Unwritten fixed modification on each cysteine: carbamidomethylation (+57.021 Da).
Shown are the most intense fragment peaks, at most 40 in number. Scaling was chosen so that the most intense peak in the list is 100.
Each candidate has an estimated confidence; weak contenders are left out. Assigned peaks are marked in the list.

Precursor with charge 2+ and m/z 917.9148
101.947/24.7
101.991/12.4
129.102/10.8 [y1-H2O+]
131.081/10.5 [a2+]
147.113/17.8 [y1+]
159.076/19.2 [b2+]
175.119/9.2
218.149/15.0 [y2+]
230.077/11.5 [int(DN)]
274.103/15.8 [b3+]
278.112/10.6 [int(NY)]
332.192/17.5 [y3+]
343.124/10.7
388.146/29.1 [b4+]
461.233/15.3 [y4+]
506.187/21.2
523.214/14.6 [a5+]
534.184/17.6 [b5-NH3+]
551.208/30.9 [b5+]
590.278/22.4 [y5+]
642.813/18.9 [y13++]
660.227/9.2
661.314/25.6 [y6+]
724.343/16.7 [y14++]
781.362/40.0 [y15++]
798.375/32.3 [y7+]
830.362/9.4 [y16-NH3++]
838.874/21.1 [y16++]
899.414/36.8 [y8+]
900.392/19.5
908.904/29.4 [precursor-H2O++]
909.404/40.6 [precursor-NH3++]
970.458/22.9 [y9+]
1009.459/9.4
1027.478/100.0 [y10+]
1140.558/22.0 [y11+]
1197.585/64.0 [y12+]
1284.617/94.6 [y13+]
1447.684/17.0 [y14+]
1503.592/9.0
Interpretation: SADNYSGLGATHAEENAK, probability 99%
PTMs: none | Molecular formula: C75H115N23O31 | Precursor mass error: +1.2 ppm | Explained intensity: 87% | Cleavages seen: 16 of 17 | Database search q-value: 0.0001 | From protein: Uncharacterized protein (AXG93_1052s1320, A0A176VU33) | Taxon: Marchantia polymorpha | Measured neutral mass: 1833.815 Da | Order taken from the database: S1-A2

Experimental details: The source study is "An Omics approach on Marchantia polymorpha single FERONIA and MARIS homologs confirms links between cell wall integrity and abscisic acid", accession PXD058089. Organism of origin: Marchantia polymorpha. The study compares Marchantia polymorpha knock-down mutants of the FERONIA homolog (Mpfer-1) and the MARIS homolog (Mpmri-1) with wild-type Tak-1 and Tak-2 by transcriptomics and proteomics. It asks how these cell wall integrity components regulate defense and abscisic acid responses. Experimental condition: run type: fraction series; material: thallus with rhizoids; pooled conditions: Tak-1, Tak-2, Mpfer-1, Mpmri-1; extract: strong cation exchange fractionation; fraction: SCX fraction 5. Peptides were produced with trypsin as the protease. Fragmentation was carried out by HCD, with Q Exactive Plus as the instrument.